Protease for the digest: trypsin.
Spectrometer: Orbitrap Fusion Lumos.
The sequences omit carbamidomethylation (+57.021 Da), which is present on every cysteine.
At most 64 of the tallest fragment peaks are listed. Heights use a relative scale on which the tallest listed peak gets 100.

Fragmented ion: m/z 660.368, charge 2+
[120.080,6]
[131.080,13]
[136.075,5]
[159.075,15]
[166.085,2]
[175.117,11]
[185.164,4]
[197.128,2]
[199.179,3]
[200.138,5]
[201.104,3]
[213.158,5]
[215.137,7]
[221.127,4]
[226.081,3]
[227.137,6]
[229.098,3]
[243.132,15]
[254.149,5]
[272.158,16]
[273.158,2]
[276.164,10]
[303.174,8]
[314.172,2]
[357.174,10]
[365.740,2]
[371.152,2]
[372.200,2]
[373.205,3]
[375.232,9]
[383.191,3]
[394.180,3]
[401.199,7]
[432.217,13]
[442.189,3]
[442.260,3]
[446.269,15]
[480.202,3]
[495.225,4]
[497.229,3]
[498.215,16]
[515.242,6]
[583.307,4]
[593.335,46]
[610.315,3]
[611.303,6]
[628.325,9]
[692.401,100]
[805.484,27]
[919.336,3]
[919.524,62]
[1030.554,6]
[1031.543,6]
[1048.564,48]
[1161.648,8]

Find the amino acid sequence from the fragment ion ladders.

The precursor's neutral mass is 1318.721 Da, given m/z 660.368 and charge 2+.

Beginning at water plus a proton (19.018), read the y ions from the C-terminus:
y1 175.117: +156.099 = R
y2 276.164: +101.047 = T
y3 375.232: +99.068 = V
y4 446.269: +71.037 = A
y5 593.335: +147.066 = F
y6 692.401: +99.066 = V
y7 805.484: +113.083 = L/I
y8 919.524: +114.040 = N
y9 1048.564: +129.040 = E
y10 1161.648: +113.084 = L/I
Subtract the last y ion from the whole peptide (MH+): 158.08 = a gap that could be A + S, or G + T

b ladder as read from the N-terminus, with a proton (1.007) as the base:
b2 159.075: +158.068 = a gap that could be A + S, or G + T
b3 272.158: +113.083 = L/I
b4 401.199: +129.041 = E
b5 515.242: +114.043 = N
b6 628.325: +113.083 = L/I

From these steps alone: [158.068 Da]LENLVFAVTR. L = Leu or Ile.

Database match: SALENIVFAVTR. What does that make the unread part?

SA weighs 158.069, for the gap of 158.068.
Its calculated mass is 1318.725 Da, and the precursor gives 1318.721.

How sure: confident, 99%
Peak assignments:
175.117 → y1
276.164 → y2
375.232 → y3
446.269 → y4
593.335 → y5
692.401 → y6
805.484 → y7
919.524 → y8
1048.564 → y9
1161.648 → y10
159.075 → b2
272.158 → b3
401.199 → b4
515.242 → b5
628.325 → b6
1030.554 → y9-H2O
1031.543 → y9-NH3
254.149 → b3-H2O
383.191 → b4-H2O
497.229 → b5-H2O
498.215 → b5-NH3
610.315 → b6-H2O
611.303 → b6-NH3
131.080 → a2
373.205 → a4
185.164 → internal IV-CO
213.158 → internal IV
215.137 → internal LE-CO
243.132 → internal LE
357.174 → internal LEN
120.080 → Imm-F